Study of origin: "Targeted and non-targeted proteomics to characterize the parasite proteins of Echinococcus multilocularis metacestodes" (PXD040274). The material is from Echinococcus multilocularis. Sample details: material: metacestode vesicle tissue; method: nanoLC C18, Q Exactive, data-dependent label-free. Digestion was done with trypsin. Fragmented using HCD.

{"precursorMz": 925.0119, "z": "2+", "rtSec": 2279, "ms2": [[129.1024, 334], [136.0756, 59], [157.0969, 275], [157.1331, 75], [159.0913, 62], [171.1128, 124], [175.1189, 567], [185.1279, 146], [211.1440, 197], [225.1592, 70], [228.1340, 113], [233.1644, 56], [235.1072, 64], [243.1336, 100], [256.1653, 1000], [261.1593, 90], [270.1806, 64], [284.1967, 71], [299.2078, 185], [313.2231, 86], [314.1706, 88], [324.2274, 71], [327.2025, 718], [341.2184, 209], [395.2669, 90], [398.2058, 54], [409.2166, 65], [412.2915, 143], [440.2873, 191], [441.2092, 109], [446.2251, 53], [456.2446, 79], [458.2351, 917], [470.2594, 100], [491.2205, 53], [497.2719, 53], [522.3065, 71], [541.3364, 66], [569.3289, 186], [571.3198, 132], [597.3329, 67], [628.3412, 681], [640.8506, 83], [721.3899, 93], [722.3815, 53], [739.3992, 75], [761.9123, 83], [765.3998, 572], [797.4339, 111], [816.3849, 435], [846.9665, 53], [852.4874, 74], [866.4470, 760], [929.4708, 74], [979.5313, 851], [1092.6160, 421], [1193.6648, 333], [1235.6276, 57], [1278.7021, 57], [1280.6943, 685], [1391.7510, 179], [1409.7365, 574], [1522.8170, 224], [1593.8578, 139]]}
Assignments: 129.10 [a2], 157.10 [b2], 157.13 [int. AL-CO], 171.11 [int. VA], 175.12 [y1], 185.13 [int. AL], 211.14 [int. LP], 243.13 [int. LE], 256.17 [b3], 270.18 [int. VVA], 284.20 [int. VAL], 299.21 [a4], 314.17 [int. ALE], 327.20 [b4], 409.22 [int. LTHG], 412.29 [a5], 440.29 [b5], 441.21 [y4-NH3], 458.24 [y4], 541.34 [a6], 569.33 [b6], 571.32 [y5], 597.33 [y11++], 628.34 [y6], 640.85 [y12++], 739.40 [b8-H2O], 761.91 [y14++], 765.40 [y7], 797.43 [y15++], 846.97 [y16++], 852.49 [b9-H2O], 866.45 [y8], 979.53 [y9], 1092.62 [y10], 1193.66 [y11], 1278.70 [b13], 1280.69 [y12], 1409.74 [y13], 1522.82 [y14], 1593.86 [y15]
Interpretation: GVVALESTILTHGLPADR (confidence 99%)
PTMs: none | Elemental formula: C81H137N23O26 | Monoisotopic mass: 1848.0105 Da | Precursor mass error: -0.7 ppm | Share of listed intensity explained: 83% | Protein: Pseudouridine metabolizing bifunctional protein (EmuJ_001035600, A0A068YDK4) | Protein positions: 52-69 | Organism: Echinococcus multilocularis | Residues the ladder does not order: G1-V2, P15-D17